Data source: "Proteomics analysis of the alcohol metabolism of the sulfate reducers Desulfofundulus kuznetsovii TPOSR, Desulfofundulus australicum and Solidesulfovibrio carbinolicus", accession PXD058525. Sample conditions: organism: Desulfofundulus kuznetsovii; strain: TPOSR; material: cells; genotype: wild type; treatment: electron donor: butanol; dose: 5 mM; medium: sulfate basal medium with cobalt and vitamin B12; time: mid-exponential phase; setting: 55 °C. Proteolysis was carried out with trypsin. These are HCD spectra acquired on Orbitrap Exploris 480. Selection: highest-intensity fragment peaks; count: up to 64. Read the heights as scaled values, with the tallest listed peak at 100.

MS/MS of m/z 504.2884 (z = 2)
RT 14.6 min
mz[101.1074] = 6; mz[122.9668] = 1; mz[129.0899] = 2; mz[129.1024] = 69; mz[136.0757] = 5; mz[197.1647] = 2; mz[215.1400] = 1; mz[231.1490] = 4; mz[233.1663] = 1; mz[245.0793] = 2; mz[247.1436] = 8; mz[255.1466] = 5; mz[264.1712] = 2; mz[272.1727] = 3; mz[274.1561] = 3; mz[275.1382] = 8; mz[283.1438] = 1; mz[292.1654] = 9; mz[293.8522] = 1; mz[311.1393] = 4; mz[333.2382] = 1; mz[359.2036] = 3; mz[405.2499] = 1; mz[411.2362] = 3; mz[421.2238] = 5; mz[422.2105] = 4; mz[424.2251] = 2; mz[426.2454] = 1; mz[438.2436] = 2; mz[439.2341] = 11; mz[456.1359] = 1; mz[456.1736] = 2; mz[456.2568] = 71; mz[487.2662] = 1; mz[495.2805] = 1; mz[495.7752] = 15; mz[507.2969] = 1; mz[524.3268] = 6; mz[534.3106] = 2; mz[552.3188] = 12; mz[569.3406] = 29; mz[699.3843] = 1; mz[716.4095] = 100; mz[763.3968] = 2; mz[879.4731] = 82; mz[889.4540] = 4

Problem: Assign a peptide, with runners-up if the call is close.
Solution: KYFLPSPR [near certain]

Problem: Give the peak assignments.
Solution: 716.4095 is y6; 879.4731 is y7; 456.2568 is y4; 569.3406 is y5; 495.7752 is p-NH3^2; 552.3188 is b4; 439.2341 is b3; 292.1654 is b2; 275.1382 is b2-NH3; 524.3268 is a4; 101.1074 is a1; 136.0757 is Imm-Y; 421.2238 is b3-H2O; 255.1466 is y2-NH3; 422.2105 is b3-NH3; 311.1393 is internal YF; 274.1561 is b2-H2O; 272.1727 is y2; 411.2362 is a3; 359.2036 is y3; 534.3106 is b4-H2O; 264.1712 is a2; 424.2251 is internal YFL; 438.2436 is y4-H2O; 283.1438 is internal YF-CO; 495.2805 is p-H2O^2; 699.3843 is y6-NH3